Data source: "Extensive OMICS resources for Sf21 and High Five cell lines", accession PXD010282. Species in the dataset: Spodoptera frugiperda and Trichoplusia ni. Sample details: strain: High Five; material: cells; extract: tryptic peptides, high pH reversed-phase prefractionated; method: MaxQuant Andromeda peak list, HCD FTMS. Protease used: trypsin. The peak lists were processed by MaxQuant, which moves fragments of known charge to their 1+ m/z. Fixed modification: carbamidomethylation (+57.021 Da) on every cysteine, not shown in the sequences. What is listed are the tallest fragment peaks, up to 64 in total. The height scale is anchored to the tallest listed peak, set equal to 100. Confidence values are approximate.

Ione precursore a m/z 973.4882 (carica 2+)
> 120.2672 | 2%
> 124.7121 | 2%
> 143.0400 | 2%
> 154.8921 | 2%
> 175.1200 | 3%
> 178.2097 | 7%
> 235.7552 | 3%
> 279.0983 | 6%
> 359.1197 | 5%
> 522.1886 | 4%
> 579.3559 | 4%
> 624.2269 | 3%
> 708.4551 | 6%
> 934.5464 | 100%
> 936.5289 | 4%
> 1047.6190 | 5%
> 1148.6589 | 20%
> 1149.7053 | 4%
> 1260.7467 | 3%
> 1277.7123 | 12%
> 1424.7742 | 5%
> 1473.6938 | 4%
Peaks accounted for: {"y8": 934.55, "y10": 1148.66, "y11": 1277.71, "b2": 279.10, "y6": 708.46, "y12": 1424.77, "y9": 1047.62, "int DEN": 359.12, "b4": 522.19, "y1": 175.12}
Potential peptides:
  YDENFETIPEGHLLLR (0.99)
Formula: C88H132N22O28
Intensity explained: 80%
Bonds covered: 8 of 15
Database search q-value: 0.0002
Measured neutral mass: 1944.962 Da
Order not shown by the fragments: Y1-D2, E3-N4, P9-E10, G11-L15